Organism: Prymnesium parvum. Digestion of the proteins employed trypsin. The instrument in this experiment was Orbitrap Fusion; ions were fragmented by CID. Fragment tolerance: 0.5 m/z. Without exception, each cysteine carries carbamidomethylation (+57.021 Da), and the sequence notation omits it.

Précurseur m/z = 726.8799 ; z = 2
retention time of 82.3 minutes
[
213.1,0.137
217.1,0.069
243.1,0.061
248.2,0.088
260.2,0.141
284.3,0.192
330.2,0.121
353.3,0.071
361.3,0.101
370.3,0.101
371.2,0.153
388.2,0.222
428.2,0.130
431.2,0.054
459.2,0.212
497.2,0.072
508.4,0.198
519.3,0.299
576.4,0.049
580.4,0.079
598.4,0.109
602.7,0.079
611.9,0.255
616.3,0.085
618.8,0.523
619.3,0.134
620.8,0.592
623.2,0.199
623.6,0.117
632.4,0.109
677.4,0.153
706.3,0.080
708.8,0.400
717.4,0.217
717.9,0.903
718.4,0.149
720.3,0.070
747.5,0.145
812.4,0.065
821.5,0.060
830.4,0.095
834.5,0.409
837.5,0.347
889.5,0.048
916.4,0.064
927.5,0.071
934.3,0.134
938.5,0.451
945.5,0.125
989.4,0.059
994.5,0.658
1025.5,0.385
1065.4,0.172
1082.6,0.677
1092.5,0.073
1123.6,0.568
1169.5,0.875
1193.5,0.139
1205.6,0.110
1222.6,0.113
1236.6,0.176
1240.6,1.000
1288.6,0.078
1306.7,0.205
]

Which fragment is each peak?
1240.6 (y12+), 717.9 (parent-H2O++), 1169.5 (y11+), 1082.6 (y10+), 620.8 (y12++), 938.5 (y8+), 1025.5 (y9+), 837.5 (y7+), 611.9 (y12-H2O++), 1306.7 (b13+), 623.2 (y5+), 508.4 (y4+), 284.3 (b3+), 371.2 (b4+), 677.4 (y13++), 213.1 (b2+), 428.2 (b5+), 945.5 (b10+), 1222.6 (y12-H2O+), 1205.6 (b12+), 598.4 (b7-H2O+), 361.3 (y3+), 830.4 (b9+), 248.2 (y2+), 616.3 (b7+), 1288.6 (b13-H2O+), 1092.5 (b11+), 497.2 (b6-H2O+), 353.3 (b4-H2O+), 927.5 (b10-H2O+), 812.4 (b9-H2O+), 576.4 (y11-H2O++)

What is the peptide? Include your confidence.
1. VLASGSTDVDFLTK: 0.99

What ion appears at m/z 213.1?
The peak at m/z 213.1 comes from b2+, that is, the first 2 residues (VL), charge 1+.

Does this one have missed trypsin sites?
None were missed.